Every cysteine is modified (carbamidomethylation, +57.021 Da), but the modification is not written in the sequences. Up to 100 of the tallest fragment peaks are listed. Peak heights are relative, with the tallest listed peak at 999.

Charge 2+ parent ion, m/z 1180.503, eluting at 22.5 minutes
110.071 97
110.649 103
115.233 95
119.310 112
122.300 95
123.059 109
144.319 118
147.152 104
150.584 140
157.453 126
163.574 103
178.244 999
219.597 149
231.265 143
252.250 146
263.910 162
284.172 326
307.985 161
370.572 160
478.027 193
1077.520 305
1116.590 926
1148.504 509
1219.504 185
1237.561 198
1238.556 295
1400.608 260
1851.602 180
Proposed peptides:
1. LMNDTTM(+15.99)HYCPGCSHGVVHK, probability 30%
2. LM(+15.99)NDTTMHYCPGCSHGVVHK, probability 25%
3. other, probability 45%
These differ only in where the modification sits.
Precursor neutral mass: 2358.991 Da
Identified fragments (top candidate): {"1148.504": "precursor-CH4SO++", "284.172": "y2+", "1077.520": "y10+", "1238.556": "y11+ isotope", "1400.608": "y12+", "1237.561": "y11+", "110.071": "imm(H)"}

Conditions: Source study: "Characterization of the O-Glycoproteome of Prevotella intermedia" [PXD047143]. The sample was taken from Prevotella intermedia ATCC 25611 = DSM 20706. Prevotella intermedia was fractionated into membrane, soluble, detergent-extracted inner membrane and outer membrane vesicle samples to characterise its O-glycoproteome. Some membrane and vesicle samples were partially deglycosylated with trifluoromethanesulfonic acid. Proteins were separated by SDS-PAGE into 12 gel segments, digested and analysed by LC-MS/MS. Experimental condition: strain: ATCC 25611. Protein digestion was performed with trypsin. Spectra were recorded on Orbitrap Fusion Lumos using HCD fragmentation.